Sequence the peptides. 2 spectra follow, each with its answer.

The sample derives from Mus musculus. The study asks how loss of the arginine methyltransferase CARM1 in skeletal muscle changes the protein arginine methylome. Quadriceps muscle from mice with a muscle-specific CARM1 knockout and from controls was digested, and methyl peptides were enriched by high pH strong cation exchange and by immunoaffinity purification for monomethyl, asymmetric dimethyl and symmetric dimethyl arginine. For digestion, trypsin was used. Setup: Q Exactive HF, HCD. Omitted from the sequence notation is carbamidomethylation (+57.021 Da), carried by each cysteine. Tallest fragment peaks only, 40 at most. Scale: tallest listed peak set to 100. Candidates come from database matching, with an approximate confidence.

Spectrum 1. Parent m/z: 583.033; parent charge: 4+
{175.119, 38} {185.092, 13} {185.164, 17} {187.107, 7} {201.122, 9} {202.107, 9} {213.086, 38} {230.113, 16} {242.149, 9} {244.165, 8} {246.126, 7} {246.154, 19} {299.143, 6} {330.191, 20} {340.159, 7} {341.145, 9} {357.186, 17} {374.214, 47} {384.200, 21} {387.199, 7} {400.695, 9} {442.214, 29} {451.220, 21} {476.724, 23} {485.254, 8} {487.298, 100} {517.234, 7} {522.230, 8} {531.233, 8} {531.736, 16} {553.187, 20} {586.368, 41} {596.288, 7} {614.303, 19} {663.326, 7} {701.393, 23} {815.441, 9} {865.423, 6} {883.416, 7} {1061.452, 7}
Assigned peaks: [(175.119, "y1 +R"), (246.154, "y2 +A"), (374.214, "y3 +Q"), (487.298, "y4 +I"), (586.368, "y5 +V"), (701.393, "y6 +D"), (815.441, "y7 +N"), (614.303, "b5"), (400.695, "b6²⁺ +W"), (451.220, "b7²⁺ +T"), (1061.452, "b8 +C"), (531.233, "b8²⁺"), (357.186, "y3-NH3"), (330.191, "b3-H2O"), (596.288, "b5-H2O"), (883.416, "b7-H2O"), (442.214, "b7-H2O²⁺"), (522.230, "b8-H2O²⁺"), (185.092, "int(PD-CO)"), (213.086, "int(PD)"), (242.149, "int(IQ)"), (341.145, "int(PDQ)"), (663.326, "int(PLHEW)")]
Possible identities:
1. HPLHEWTCLPDQNDVIQAR (99%)

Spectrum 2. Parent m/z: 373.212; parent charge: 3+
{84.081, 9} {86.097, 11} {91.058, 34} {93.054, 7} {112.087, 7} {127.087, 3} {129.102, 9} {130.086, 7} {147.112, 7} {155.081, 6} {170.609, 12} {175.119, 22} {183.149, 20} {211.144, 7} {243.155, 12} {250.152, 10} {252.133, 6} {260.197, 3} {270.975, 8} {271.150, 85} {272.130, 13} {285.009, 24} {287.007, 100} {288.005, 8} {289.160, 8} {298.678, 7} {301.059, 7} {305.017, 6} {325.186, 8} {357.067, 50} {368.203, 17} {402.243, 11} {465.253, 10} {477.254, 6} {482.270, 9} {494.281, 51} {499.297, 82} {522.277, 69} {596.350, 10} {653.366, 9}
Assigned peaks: [(175.119, "y1 +R"), (289.160, "y2 +N"), (402.243, "y3 +I"), (499.297, "y4 +P"), (250.152, "y4²⁺"), (596.350, "y5 +P"), (298.678, "y5²⁺"), (653.366, "y6 +G"), (271.150, "b3 +RGG"), (368.203, "b4 +P"), (465.253, "b5 +P"), (522.277, "b6 +G"), (482.270, "y4-NH3"), (243.155, "a3"), (494.281, "a6"), (127.087, "int(GP-CO)"), (155.081, "int(GP)"), (183.149, "int(PI-CO)"), (211.144, "int(PI)"), (252.133, "int(GPP)"), (325.186, "int(PIN)"), (86.097, "L/I immonium"), (112.087, "R-NH3 immonium")]
Possible identities:
1. RGGPPGPPINR (99%)